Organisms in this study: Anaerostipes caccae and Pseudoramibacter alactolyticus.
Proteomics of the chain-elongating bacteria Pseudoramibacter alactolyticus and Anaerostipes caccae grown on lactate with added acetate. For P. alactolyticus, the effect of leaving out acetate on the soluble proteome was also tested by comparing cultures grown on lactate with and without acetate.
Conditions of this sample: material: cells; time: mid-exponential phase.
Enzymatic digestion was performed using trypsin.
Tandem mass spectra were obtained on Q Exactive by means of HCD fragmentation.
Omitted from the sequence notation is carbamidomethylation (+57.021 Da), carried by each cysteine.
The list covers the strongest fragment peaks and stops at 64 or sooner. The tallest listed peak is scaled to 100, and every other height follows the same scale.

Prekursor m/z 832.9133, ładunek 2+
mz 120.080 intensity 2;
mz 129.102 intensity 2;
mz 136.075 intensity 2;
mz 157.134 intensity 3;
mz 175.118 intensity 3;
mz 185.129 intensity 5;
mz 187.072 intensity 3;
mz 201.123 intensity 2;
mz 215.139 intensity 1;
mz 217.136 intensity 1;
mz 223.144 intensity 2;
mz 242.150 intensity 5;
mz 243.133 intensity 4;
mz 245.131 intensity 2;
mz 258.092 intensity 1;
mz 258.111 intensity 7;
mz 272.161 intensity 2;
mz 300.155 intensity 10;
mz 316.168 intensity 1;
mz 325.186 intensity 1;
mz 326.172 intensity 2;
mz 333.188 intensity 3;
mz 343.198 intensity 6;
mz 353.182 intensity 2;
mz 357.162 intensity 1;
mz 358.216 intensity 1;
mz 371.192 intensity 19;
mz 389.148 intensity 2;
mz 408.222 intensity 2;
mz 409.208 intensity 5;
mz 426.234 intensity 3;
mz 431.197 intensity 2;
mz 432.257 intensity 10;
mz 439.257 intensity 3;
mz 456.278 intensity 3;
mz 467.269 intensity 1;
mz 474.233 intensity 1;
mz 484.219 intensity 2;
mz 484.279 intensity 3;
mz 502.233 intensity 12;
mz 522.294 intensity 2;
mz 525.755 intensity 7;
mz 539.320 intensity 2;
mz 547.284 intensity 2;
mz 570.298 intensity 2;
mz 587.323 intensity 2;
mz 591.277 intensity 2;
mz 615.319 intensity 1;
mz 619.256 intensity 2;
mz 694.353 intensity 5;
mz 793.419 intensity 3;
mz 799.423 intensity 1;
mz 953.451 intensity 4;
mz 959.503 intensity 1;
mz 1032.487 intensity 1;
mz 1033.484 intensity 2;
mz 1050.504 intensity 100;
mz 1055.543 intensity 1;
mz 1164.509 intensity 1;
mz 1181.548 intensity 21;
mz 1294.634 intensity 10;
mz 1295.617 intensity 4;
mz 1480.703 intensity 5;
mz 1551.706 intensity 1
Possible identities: {"IAGELMPCVFDVSAR": "99%"}
Mods: only the fixed ones
Chemical formula: C72H117N19O22S2
Theoretical neutral mass: 1663.8062 Da
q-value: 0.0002
Protein: Pyruvate:ferredoxin oxidoreductase (nifJ, B0MBA7)
Species: Anaerostipes caccae
Measured neutral mass: 1663.812 Da
Order not shown by the fragments: I1-A2, S13-A14
Assignments:
- 120.08: Imm-F
- 157.13: a2+
- 175.12: y1+
- 185.13: b2+
- 187.07: int GE
- 215.14: int EL-CO
- 217.14: int LM-CO
- 242.15: b3+
- 243.13: int EL
- 245.13: int LM
- 258.09: int PC
- 258.11: int AGE
- 300.16: int GEL
- 333.19: y3+
- 343.20: a4+
- 353.18: b4-H2O+
- 357.16: int PCV
- 371.19: b4+
- 431.20: int GELM
- 432.26: y4+
- 484.28: b5+
- 525.76: y9++
- 547.28: y5+
- 587.32: a6+
- 591.28: y10++
- 615.32: b6+
- 619.26: int PCVFD
- 694.35: y6+
- 793.42: y7+
- 953.45: y8+
- 1032.49: y9-H2O+
- 1033.48: y9-NH3+
- 1050.50: y9+
- 1164.51: y10-NH3+
- 1181.55: y10+
- 1294.63: y11+
- 1480.70: y13+